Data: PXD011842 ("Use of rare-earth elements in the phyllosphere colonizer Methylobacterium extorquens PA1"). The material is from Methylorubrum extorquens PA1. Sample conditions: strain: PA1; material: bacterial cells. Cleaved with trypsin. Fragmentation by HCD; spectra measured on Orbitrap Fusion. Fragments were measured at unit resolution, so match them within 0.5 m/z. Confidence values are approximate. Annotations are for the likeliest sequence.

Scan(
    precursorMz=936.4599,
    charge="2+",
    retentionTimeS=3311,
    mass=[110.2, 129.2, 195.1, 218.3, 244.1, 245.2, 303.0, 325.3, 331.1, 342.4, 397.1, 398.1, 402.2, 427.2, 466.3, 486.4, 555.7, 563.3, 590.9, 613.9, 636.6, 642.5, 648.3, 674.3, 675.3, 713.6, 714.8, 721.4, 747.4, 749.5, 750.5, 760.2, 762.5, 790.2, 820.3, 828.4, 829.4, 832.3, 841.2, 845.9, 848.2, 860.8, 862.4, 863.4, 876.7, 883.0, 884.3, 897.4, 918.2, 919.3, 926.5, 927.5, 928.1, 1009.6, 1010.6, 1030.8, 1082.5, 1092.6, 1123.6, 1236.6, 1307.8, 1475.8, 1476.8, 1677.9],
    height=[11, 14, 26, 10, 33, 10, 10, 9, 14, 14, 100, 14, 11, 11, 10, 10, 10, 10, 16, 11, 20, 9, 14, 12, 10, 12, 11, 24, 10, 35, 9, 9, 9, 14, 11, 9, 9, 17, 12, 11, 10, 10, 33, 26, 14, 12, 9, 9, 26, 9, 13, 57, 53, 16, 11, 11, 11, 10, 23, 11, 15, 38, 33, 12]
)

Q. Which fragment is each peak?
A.
129.2,y1-H2O
195.1,b2
244.1,y2
397.1,b4
398.1,b4 isotope
402.2,y4
466.3,a5
721.4,a8
749.5,b8
750.5,b8 isotope
762.5,y8
862.4,b9
863.4,y9
927.5,p-H2O²⁺
1009.6,b10
1092.6,b11-H2O
1123.6,y11
1236.6,y12 or b13-H2O
1307.8,y13
1475.8,y15
1476.8,y15 isotope
1677.9,y17

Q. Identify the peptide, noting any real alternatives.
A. HGSDPAAILFTSGSEGTPK
ID confidence: very high, 99%

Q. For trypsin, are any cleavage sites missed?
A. It has none.

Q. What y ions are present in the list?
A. y2, y4, y8, y9, y11, y13, y15 and y17.

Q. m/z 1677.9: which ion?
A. Peak m/z 1677.9 -> y17: the last 17 residues (SDPAAILFTSGSEGTPK), charge 1+.

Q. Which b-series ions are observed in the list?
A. b2, b4, b8, b9 and b10.